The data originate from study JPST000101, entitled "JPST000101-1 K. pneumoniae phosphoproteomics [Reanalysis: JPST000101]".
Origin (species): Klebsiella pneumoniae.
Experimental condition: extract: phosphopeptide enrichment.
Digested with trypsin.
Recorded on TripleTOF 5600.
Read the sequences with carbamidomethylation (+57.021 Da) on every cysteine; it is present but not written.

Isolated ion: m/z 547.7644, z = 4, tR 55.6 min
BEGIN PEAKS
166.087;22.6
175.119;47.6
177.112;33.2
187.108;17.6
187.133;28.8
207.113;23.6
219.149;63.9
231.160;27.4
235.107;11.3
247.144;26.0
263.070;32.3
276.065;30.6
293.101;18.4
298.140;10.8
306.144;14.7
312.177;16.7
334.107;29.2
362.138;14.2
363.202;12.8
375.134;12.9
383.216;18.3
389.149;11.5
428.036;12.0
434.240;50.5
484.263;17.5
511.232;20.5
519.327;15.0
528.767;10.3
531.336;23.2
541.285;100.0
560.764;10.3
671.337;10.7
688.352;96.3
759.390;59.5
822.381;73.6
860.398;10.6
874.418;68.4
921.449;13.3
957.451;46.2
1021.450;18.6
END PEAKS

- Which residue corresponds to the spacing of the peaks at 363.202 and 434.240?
  Gap: 71.038 | Match: alanine (A) | Residue mass: 71.037

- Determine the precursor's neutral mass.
  A neutral mass of 2187.028 Da follows from (m/z − 1.00728) × 4.

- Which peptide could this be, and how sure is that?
  KYAALCDVFVM(+15.99)DAFGTAHR (99%)

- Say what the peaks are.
  175.119 is y1, 207.113 is internal-YA-28, 219.149 is internal-VF-28, 235.107 is internal-YA, 247.144 is internal-VF, 263.070 is internal-M(+15.99)D, 276.065 is internal-CD, 306.144 is internal-YAA, 312.177 is y2, 334.107 is internal-M(+15.99)DA, 362.138 is internal-VM(+15.99)D, 363.202 is b3, 375.134 is internal-CDV, 383.216 is y3, 389.149 is internal-LCD, 434.240 is b4, 484.263 is y4, 511.232 is y9^2, 528.767 is y10-64^2, 541.285 is y5, 560.764 is y10^2, 688.352 is y6, 759.390 is y7, 822.381 is b7, 874.418 is y8, 921.449 is b8, 957.451 is y9-64, 1021.450 is y9